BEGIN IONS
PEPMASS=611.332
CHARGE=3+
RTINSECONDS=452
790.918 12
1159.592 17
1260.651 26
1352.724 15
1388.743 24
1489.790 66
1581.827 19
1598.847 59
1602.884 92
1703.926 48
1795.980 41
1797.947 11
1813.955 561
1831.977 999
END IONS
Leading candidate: QTITKTINREGGAVESK, 0.90
Monoisotopic mass: 1830.9799 Da
Share of listed intensity explained: 69%
Bonds covered: 7 of 16
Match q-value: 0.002
Precursor neutral mass: 1830.974 Da
Matched peaks:
* 790.918 = b15-H2O++
* 1159.592 = y11
* 1260.651 = y12
* 1352.724 = b13-H2O
* 1388.743 = y13
* 1489.790 = y14
* 1581.827 = b15-NH3
* 1598.847 = b15
* 1602.884 = y15
* 1703.926 = y16
* 1831.977 = parent

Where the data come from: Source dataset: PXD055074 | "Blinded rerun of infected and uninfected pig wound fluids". Material from Sus scrofa domesticus was analysed. Recorded for this sample: material: wound fluid from dressing; time: 24 hours post infection (day 1); extract: endogenous peptides (30 kDa filtrate). The proteins were cleaved with trypsin. Instrument used: timsTOF HT.